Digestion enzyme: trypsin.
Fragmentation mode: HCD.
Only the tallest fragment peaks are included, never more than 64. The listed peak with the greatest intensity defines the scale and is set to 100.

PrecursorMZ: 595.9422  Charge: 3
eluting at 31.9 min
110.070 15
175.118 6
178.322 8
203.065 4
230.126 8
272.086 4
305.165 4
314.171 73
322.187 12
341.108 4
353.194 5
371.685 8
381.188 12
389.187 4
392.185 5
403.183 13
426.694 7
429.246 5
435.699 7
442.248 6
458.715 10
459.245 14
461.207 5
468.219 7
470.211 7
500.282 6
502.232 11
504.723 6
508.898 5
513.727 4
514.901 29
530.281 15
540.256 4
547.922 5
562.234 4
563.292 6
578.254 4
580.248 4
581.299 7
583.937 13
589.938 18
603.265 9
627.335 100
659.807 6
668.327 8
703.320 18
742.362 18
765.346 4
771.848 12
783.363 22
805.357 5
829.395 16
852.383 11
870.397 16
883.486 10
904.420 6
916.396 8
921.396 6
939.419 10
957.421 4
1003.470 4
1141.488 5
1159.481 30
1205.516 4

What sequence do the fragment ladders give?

Converting the precursor at m/z 595.9422 (3+) to neutral mass gives 1784.805 Da.

From a start of water plus a proton (19.018), the y ions read from the C-terminal end:
y1 175.118: +156.100 = R
y2 322.187: +147.069 = F
y3 459.245: +137.058 = H
y4 530.281: +71.036 = A
y5 627.335: +97.054 = P
y6 742.362: +115.027 = D
y7 829.395: +87.033 = S
y9 1003.470: +174.075 = tentatively S + S
y11 1205.516: +202.046 = perhaps D + S (order unknown)
Delta mass, final y ion to intact peptide (MH+): 580.30 = a stretch of undetermined residues

The b series goes from the N-terminus, and its starting value is a proton (1.007):
b? 381.188: +380.181 = a stretch of undetermined residues
b? 468.219: +87.031 = S
b? 581.299: +113.080 = L/I
b? 668.327: +87.028 = S
b? 783.363: +115.036 = D
b? 870.397: +87.034 = S
b? 957.421: +87.024 = S
b? 1159.481: +202.060 = perhaps A + M, or D + S (order unknown)

Partial sequence: [gap 380.181]SLSDSSSDPAHFR. Read L as L or I.

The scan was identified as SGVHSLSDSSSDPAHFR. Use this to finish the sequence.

Gap 380.181 -> SGVH (380.181)
Peptide mass: 1784.808 Da (calculated).

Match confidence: confident
Peak annotations: immonium H (110.070), y1 (175.118), internal SD (203.065), y3(2+) (230.126), y2-NH3 (305.165), y5(2+) (314.171), y2 (322.187), a4 (353.194), y6(2+) (371.685), b4 (381.188), b8(2+) (392.185), internal SLSD (403.183), b9-H2O(2+) (426.694), b9(2+) (435.699), y8(2+) (458.715), y3 (459.245), b5 (468.219), b10-H2O(2+) (470.211), y9(2+) (502.232), b11-H2O(2+) (513.727), y14(3+) (514.901), y4 (530.281), y15(3+) (547.922), b6-H2O (563.292), b12(2+) (580.248), b6 (581.299), precursor-H2O(3+) (589.938), y11(2+) (603.265), y5 (627.335), y12(2+) (659.807), b7 (668.327), y13(2+) (703.320), y6 (742.362), b8-H2O (765.346), y14(2+) (771.848), b8 (783.363), y7 (829.395), b9-H2O (852.383), b9 (870.397), b10-H2O (939.419), b10 (957.421), y9 (1003.470), b12-H2O (1141.488), b12 (1159.481), y11 (1205.516)